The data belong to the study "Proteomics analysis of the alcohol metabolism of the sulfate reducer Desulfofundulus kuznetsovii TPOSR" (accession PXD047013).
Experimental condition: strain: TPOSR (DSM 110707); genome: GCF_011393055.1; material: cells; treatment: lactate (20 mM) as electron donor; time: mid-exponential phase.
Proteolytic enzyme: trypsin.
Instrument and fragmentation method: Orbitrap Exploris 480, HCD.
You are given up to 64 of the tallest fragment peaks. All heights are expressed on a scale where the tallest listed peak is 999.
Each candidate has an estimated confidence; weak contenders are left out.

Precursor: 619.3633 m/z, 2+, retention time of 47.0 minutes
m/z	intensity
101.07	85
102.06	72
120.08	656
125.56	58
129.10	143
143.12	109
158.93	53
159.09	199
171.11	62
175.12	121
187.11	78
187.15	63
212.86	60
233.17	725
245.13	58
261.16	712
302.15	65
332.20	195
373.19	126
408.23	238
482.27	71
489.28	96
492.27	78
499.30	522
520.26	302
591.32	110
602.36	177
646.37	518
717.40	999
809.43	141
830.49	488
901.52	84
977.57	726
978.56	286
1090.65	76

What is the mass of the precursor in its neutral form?
From (m/z − 1.00728) × 2 we get 1236.712 Da.

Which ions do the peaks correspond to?
175.12 y1+ +R | 499.30 y5+ | 646.37 y6+ +F | 717.40 y7+ +A | 830.49 y8+ +L | 977.57 y9+ +F | 489.28 y9++ | 1090.65 y10+ +L | 261.16 b2+ +FL | 408.23 b3+ +F | 482.27 y5-NH3+ | 233.17 a2+ | 143.12 VA-CO internal | 171.11 VA internal | 245.13 FP internal | 332.20 FLA internal | 373.19 AFPG internal | 120.08 imm F

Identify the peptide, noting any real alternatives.
FLFLAFPGVAR
Reliability: very strong

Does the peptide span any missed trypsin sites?
There are none.

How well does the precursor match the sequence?
Against the calculated m/z of 619.3582, the error is +8.2 ppm.